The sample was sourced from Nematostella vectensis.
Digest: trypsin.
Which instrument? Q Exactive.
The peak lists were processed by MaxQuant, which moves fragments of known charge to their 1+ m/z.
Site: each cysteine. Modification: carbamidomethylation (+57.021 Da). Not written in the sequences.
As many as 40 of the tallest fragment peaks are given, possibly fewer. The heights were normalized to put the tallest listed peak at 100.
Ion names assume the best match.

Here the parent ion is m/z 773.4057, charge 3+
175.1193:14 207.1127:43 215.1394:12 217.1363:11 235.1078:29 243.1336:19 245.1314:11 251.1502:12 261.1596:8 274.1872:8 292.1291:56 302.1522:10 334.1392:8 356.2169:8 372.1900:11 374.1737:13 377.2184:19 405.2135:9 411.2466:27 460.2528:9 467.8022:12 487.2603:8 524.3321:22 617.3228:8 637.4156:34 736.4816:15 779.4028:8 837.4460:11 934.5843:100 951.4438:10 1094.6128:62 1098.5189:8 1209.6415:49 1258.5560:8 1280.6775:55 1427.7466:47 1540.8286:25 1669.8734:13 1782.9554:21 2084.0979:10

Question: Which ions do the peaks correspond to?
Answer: 175.1193: y1, 207.1127: a2, 215.1394: int. LE-CO, 217.1363: int. LM-CO, 235.1078: b2, 243.1336: int. LE, 245.1314: int. LM, 251.1502: int. LH, 261.1596: int. LF, 274.1872: y2, 292.1291: b3, 302.1522: int. GLM, 334.1392: int. FAD, 356.2169: int. LEL, 374.1737: int. MLE, 377.2184: a4, 405.2135: b4, 411.2466: y3, 487.2603: int. LMLE, 524.3321: y4, 637.4156: y5, 736.4816: y6, 934.5843: y8, 1094.6128: y9, 1209.6415: y10, 1280.6775: y11, 1427.7466: y12, 1540.8286: y13, 1669.8734: y14, 1782.9554: y15, 2084.0979: y18

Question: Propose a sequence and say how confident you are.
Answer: {"AYGLMLELFADCPTVLLHVR": "confident"}